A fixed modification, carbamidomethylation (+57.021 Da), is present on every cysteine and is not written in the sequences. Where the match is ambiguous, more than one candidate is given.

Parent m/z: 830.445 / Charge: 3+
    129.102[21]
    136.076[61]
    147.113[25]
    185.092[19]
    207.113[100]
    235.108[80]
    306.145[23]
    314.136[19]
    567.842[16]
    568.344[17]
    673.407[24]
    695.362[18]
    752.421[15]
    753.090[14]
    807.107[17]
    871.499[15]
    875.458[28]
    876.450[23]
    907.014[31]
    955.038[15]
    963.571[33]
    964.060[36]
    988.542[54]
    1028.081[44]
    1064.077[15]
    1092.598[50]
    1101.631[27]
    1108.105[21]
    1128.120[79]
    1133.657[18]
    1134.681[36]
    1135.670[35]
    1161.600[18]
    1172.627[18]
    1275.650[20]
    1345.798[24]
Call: AYAEELASRGLNIILISRNEEK [0.99]
Monoisotopic mass: 2488.3286 Da; Intensity explained: 62%; Protein's organism: Homo sapiens; Observed mass: 2488.313 Da; Order taken from the database: A1-Y2, E5-L6, S8-L11, N12-I13, I16-E21
Identified fragments:
    129.102[21] y1-H2O
    136.076[61] imm(Y)
    147.113[25] y1
    185.092[19] ?
    207.113[100] a2
    235.108[80] b2
    306.145[23] b3
    314.136[19] ?
    567.842[16] ?
    568.344[17] ?
    673.407[24] ?
    695.362[18] ?
    752.421[15] y20³⁺
    753.090[14] ?
    807.107[17] ?
    871.499[15] y15²⁺
    875.458[28] y7
    876.450[23] ?
    907.014[31] y16²⁺
    955.038[15] y17-NH3²⁺
    963.571[33] ?
    964.060[36] ?
    988.542[54] y8
    1028.081[44] y18²⁺
    1064.077[15] ?
    1092.598[50] y19²⁺
    1101.631[27] y9
    1108.105[21] ?
    1128.120[79] y20²⁺
    1133.657[18] ?
    1134.681[36] ?
    1135.670[35] ?
    1161.600[18] b11
    1172.627[18] ?
    1275.650[20] ?
    1345.798[24] ?

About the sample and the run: Biological source: Homo sapiens. Digestion protease: trypsin. Ions fragmented via HCD.